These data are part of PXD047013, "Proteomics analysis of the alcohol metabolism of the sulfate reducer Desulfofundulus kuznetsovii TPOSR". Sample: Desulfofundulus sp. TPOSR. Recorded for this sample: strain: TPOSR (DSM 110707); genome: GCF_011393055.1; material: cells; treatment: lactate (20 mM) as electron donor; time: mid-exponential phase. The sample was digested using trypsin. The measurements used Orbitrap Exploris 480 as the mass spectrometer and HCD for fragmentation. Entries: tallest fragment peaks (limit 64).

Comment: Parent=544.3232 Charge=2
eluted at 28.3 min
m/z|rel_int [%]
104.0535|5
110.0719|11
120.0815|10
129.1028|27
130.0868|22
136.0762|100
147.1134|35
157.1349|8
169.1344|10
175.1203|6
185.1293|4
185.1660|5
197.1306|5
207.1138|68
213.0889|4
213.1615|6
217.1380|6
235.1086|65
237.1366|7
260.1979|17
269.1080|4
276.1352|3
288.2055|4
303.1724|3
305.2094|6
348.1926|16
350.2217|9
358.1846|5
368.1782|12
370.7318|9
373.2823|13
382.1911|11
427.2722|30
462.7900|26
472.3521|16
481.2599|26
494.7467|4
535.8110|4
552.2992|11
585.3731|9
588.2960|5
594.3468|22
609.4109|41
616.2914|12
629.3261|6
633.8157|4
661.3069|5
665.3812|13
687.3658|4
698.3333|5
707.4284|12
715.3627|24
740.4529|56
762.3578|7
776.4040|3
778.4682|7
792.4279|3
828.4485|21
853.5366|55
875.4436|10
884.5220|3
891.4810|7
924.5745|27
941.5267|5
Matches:
#1 YALMHVILK | 99%
PTMs: none
Formula: C52H86N12O11S
Theoretical neutral mass: 1086.6260 Da
Mass error: +5.4 ppm
Bonds covered: 8 of 8
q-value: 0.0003
Specificity: one end was not made by the enzyme
Ion assignments: imm(M) = 104.0535, imm(H) = 110.0719, y1-H2O = 129.1028, y1-NH3 = 130.0868, imm(Y) = 136.0762, y1 = 147.1134, int(AL-CO) = 157.1349, int(AL) = 185.1293, int(VI-CO) = 185.1660, a2 = 207.1138, int(VI) = 213.1615, b2 = 235.1086, int(HV) = 237.1366, y2 = 260.1979, int(MH) = 269.1080, y5++ = 305.2094, b3 = 348.1926, int(HVI) = 350.2217, b6++ = 358.1846, int(MHV) = 368.1782, y6++ = 370.7318, y3 = 373.2823, int(LMH) = 382.1911, y7++ = 427.2722, y8++ = 462.7900, y4 = 472.3521, int(LMHV) = 481.2599, prec-NH3++ = 535.8110, a5 = 588.2960, y5 = 609.4109, b5 = 616.2914, a6 = 687.3658, b6 = 715.3627, y6 = 740.4529, b7 = 828.4485, y7 = 853.5366, y8 = 924.5745, b8 = 941.5267